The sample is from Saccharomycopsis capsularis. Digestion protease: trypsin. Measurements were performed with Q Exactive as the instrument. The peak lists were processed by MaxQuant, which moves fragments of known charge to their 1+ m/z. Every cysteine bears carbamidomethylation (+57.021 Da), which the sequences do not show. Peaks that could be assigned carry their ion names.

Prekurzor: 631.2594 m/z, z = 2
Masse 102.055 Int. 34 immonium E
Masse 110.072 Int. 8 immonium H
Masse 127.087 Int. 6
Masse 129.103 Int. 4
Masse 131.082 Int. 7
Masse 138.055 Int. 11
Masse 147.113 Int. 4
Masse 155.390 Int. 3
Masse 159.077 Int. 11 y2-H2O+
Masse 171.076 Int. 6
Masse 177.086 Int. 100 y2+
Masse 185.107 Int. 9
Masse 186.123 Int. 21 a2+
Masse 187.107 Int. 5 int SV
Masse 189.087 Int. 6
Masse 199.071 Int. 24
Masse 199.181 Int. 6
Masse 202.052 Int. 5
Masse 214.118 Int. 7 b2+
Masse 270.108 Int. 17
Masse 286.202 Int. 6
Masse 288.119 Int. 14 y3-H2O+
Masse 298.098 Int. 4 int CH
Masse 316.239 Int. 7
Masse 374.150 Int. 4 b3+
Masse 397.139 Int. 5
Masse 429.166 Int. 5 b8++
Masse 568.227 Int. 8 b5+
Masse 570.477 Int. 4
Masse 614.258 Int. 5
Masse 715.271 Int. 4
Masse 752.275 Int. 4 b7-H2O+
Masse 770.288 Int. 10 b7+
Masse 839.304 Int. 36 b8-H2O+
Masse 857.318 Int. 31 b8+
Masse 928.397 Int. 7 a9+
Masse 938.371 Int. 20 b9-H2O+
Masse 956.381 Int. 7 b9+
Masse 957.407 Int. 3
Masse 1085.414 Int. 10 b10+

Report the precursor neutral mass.
1260.504 Da [(m/z − 1.00728) × 2].

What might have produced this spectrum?
NVCHGSDSVESA
Probability: 0.99
Close rivals: none

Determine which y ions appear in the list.
y2.

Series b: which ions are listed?
b2, b3, b5, b7, b8, b9 and b10.

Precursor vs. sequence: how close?
Expected m/z 631.2593; deviation +0.1 ppm.

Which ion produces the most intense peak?
The ion y2+ gives the peak at m/z 177.086; it corresponds to the last 2 residues (SA), charge 1+.